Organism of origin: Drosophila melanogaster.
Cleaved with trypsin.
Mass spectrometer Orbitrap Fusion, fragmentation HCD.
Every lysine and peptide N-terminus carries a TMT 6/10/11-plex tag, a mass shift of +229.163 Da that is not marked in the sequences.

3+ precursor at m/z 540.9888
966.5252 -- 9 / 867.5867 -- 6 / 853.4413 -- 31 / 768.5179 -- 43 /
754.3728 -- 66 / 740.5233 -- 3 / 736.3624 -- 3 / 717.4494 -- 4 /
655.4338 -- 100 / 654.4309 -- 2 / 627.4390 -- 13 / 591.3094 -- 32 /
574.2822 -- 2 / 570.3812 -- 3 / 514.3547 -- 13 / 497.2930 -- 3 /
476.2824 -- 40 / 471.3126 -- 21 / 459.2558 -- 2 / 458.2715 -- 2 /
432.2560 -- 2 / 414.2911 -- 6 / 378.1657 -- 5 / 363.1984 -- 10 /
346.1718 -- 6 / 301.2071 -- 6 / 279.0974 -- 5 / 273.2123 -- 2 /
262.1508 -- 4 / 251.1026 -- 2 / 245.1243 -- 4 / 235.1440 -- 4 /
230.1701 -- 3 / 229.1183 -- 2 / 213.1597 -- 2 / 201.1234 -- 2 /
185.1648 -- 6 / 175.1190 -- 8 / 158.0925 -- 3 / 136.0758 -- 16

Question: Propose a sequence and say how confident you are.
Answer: ALGAILVYDITSR
How sure: 99%

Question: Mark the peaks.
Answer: 136.0758 (imm Y), 158.0925 (y1-NH3+), 175.1190 (y1+), 185.1648 (int(LV-CO)), 201.1234 (int(DI-CO)), 213.1597 (int(LV)), 229.1183 (int(DI)), 230.1701 (intact tag), 245.1243 (y2-NH3+), 251.1026 (int(YD-CO)), 262.1508 (y2+), 273.2123 (a1+), 279.0974 (int(YD)), 301.2071 (b1+), 346.1718 (y3-NH3+), 363.1984 (y3+), 378.1657 (int(VYD)), 414.2911 (b2+), 458.2715 (y4-H2O+), 459.2558 (y4-NH3+), 471.3126 (b3+), 476.2824 (y4+), 574.2822 (y5-NH3+), 591.3094 (y5+), 627.4390 (a5+), 655.4338 (b5+), 736.3624 (y6-H2O+), 740.5233 (a6+), 754.3728 (y6+), 768.5179 (b6+), 853.4413 (y7+), 867.5867 (b7+), 966.5252 (y8+)

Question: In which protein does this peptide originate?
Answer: Rab-related protein 4 (Rab18, O18337), residues 78 to 90.

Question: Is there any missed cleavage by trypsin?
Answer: No site was missed.